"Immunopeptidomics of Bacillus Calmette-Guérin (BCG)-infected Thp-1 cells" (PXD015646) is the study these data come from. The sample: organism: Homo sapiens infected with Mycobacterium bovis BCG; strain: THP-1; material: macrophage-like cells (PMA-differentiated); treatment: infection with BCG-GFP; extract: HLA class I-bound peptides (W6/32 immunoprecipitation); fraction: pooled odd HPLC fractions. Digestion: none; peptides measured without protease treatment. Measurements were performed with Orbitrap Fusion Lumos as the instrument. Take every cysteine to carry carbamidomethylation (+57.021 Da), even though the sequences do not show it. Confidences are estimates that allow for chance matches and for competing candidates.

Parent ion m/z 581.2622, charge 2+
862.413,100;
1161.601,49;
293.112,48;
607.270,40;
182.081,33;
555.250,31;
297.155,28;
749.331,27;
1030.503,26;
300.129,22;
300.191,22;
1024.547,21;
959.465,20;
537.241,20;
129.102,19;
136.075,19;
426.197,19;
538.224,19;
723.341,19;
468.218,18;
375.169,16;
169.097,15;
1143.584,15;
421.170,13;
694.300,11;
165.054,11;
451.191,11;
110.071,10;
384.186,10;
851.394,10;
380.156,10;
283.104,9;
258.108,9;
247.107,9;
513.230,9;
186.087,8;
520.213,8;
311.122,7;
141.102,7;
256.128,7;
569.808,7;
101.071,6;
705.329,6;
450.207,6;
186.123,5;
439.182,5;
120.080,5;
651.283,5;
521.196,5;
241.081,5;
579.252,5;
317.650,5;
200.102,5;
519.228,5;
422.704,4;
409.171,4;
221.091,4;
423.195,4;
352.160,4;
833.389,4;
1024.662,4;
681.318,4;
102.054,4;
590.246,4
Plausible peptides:
* QGNPASPAQEY (prob. 99%)
Modified residues: none | Theoretical neutral mass: 1160.5098 Da | Precursor error: +0.0 ppm | Intensity explained: 53% | Neutral mass: 1160.510 Da | Stretches of unproven order: Q1-G2, P4-A5, P7-A8
Ions assigned:
862.413,100 (none);
1161.601,49 (none);
293.112,48 (y2-18);
607.270,40 (y5);
182.081,33 (y1);
555.250,31 (b6);
297.155,28 (internal PAQ);
749.331,27 (none);
1030.503,26 (none);
300.129,22 (b3);
300.191,22 (none);
1024.547,21 (none);
959.465,20 (none);
537.241,20 (b6-18);
129.102,19 (none);
136.075,19 (Imm-Y);
426.197,19 (internal PAQE);
538.224,19 (b6-17);
723.341,19 (b8);
468.218,18 (b5);
375.169,16 (none);
169.097,15 (internal PA);
1143.584,15 (none);
421.170,13 (y3-18);
694.300,11 (y6);
165.054,11 (none);
451.191,11 (b5-17);
110.071,10 (none);
384.186,10 (internal SPAQ);
851.394,10 (b9);
380.156,10 (b4-17);
283.104,9 (b3-17);
258.108,9 (internal QE);
247.107,9 (none);
513.230,9 (none);
186.087,8 (b2);
520.213,8 (none);
311.122,7 (y2);
141.102,7 (internal PA-28);
256.128,7 (internal PAS);
569.808,7 (none);
101.071,6 (a1);
705.329,6 (b8-18);
450.207,6 (b5-18);
186.123,5 (none);
439.182,5 (y3);
120.080,5 (none);
651.283,5 (none);
521.196,5 (none);
241.081,5 (none);
579.252,5 (none);
317.650,5 (none);
200.102,5 (internal AQ);
519.228,5 (none);
422.704,4 (none);
409.171,4 (none);
221.091,4 (none);
423.195,4 (none);
352.160,4 (none);
833.389,4 (b9-18);
1024.662,4 (none);
681.318,4 (none);
102.054,4 (Imm-E);
590.246,4 (y5-17)